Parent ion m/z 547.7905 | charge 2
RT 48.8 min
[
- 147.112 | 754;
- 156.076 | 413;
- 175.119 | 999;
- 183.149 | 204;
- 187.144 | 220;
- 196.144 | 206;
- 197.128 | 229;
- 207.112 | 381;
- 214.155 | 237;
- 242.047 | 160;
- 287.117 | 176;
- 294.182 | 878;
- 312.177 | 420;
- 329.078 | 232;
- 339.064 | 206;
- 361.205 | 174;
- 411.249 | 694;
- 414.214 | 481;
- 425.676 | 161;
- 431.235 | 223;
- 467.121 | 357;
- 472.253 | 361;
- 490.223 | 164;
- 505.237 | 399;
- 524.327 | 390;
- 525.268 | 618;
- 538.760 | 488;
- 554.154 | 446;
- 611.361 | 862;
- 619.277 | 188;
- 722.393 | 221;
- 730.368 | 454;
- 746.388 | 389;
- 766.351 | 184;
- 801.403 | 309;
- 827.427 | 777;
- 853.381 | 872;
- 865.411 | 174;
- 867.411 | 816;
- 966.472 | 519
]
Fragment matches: 147.112: y1 +K, 294.182: y2 +F, 867.411: y7, 966.472: y8 +V, 801.403: b7
Candidate peptides:
  KVETIDDFK | 95%
Formula: C49H79N11O17
Calculated monoisotopic mass: 1093.5655 Da
Share of listed intensity explained: 20%
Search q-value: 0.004
Species: Rattus norvegicus

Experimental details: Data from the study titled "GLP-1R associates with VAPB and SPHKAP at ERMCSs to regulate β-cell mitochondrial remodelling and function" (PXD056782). The sample was sourced from Rattus norvegicus. Recorded for this sample: material: beta cell line (insulinoma cells); extract: anti-FLAG co-immunoprecipitate, on-bead tryptic digest. The proteins were cleaved with trypsin. Instrument: Q Exactive; fragmentation: HCD.